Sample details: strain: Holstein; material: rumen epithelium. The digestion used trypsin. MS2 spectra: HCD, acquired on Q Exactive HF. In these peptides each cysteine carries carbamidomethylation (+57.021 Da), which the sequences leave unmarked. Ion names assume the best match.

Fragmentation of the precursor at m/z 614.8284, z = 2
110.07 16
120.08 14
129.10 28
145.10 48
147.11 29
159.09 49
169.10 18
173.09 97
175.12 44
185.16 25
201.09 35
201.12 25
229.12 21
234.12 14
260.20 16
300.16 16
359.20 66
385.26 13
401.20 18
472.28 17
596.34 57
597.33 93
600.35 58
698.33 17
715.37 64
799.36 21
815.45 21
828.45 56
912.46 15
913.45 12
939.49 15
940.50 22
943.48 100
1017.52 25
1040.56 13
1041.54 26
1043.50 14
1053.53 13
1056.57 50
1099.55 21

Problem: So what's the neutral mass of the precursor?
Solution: Taking the proton mass 1.00728 off the m/z and then multiplying by 2 gives 1227.642 Da.

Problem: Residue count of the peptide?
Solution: Peptide length = 11 residues.

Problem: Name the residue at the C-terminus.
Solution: Arginine [R].

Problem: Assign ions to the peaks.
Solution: y1 = 175.12 | y3 = 359.20 | y4 = 472.28 | y5 = 600.35 | y6 = 715.37 | y7 = 828.45 | y8 = 943.48 | y9 = 1056.57 | b2 = 173.09 | b4 = 401.20 | a2 = 145.10 | int(LD-CO) = 201.12 | int(LD) = 229.12 | int(ALD) = 300.16

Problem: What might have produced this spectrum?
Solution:
- TALDLDQIPSR (prob. 99%)

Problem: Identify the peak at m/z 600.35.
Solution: The ion y5 gives the peak at m/z 600.35; it corresponds to the last 5 residues (QIPSR), charge 1+.

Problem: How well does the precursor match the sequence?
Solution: Error in ppm: -3.0 (calculated m/z 614.8302).

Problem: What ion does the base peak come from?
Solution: Identity of m/z 943.48: y8 - the last 8 residues (DLDQIPSR), charge 1+.

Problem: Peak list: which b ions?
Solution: b2 and b4.